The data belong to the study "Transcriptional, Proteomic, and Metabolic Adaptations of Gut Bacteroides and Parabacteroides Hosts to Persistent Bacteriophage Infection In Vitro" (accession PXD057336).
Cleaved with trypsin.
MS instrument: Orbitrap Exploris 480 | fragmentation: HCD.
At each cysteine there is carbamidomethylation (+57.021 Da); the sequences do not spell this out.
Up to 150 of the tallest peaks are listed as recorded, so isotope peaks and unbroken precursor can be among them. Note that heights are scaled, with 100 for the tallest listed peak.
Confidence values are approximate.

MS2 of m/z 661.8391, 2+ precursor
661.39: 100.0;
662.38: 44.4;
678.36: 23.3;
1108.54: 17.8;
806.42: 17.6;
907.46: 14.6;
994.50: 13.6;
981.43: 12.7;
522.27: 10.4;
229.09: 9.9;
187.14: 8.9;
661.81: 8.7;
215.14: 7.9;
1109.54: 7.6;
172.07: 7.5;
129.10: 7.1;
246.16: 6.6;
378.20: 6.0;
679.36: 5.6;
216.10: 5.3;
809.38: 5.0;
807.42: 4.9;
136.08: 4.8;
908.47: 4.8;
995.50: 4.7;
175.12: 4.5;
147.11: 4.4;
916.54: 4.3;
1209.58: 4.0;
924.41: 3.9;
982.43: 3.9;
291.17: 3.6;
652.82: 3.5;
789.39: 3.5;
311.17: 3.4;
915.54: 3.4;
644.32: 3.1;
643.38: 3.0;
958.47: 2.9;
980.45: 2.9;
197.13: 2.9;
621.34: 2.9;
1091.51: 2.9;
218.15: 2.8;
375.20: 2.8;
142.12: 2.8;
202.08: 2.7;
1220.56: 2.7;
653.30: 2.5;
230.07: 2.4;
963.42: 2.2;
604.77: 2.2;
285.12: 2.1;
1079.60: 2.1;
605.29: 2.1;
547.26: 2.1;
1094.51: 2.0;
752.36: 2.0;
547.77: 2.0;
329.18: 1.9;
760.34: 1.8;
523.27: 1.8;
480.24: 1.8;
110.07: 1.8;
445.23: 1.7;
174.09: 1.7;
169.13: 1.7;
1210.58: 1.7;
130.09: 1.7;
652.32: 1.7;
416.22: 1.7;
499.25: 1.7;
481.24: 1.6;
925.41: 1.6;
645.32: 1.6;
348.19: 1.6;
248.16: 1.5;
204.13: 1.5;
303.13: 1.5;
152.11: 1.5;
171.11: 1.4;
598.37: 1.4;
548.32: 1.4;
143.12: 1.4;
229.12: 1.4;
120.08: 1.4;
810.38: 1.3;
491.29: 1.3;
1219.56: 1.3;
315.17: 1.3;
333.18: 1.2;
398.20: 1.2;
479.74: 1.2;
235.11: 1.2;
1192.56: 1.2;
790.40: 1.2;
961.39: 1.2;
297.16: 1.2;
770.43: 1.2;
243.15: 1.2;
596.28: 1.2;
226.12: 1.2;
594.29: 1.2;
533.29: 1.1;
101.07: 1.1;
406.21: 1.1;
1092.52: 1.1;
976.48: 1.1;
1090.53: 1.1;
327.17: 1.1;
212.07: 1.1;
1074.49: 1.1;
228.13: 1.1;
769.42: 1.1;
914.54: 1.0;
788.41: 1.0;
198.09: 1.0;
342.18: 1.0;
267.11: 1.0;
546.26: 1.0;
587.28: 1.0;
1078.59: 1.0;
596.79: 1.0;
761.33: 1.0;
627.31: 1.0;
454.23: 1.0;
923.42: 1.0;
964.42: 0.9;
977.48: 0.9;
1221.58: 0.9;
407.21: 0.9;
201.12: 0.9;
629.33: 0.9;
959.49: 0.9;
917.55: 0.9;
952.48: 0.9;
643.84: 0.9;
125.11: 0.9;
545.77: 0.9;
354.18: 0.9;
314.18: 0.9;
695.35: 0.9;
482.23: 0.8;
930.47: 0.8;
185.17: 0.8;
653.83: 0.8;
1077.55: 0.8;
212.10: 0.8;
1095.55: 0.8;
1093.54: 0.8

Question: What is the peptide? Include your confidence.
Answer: LTNSTQGVFEAR (confident, 99%)

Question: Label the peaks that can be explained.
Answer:
101.07	Q immonium
120.08	F immonium
174.09	int. NS-CO
175.12	y1
187.14	a2
197.13	b2-H2O
198.09	int. TN-H2O
202.08	int. NS
215.14	b2
216.10	int. TN
246.16	y2
285.12	int. TNS-H2O
303.13	int. TNS
311.17	b3-H2O
329.18	b3
375.20	y3
398.20	b4-H2O
416.22	b4
445.23	y8-H2O^2
454.23	y8^2
499.25	b5-H2O
522.27	y4
523.27	y4+i
545.77	y10-H2O^2
546.26	y10-NH3^2
621.34	y5
627.31	b6-H2O
678.36	y6
679.36	y6+i
788.41	y7-H2O
789.39	y7-NH3
790.40	y7-NH3+i
806.42	y7
807.42	y7+i
907.46	y8
908.47	y8+i
930.47	b9-H2O
976.48	y9-H2O
977.48	y9-H2O+i
994.50	y9
995.50	y9+i
1090.53	y10-H2O
1091.51	y10-NH3
1092.52	y10-NH3+i
1108.54	y10
1109.54	y10+i
1192.56	y11-NH3
1209.58	y11
1210.58	y11+i

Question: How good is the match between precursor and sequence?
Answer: m/z (calc) = 661.8386; error = +0.8 ppm.

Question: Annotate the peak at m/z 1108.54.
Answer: The ion observed at m/z 1108.54 is y10. It represents the last 10 residues (NSTQGVFEAR), charge 1+.

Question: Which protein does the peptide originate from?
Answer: O-acetylhomoserine aminocarboxypropyltransferase/cysteine synthase (FSA05_13930, A0A5C6KFU3, Parabacteroides distasonis), residues 61 to 72; it is shared, with other genes numbering 9.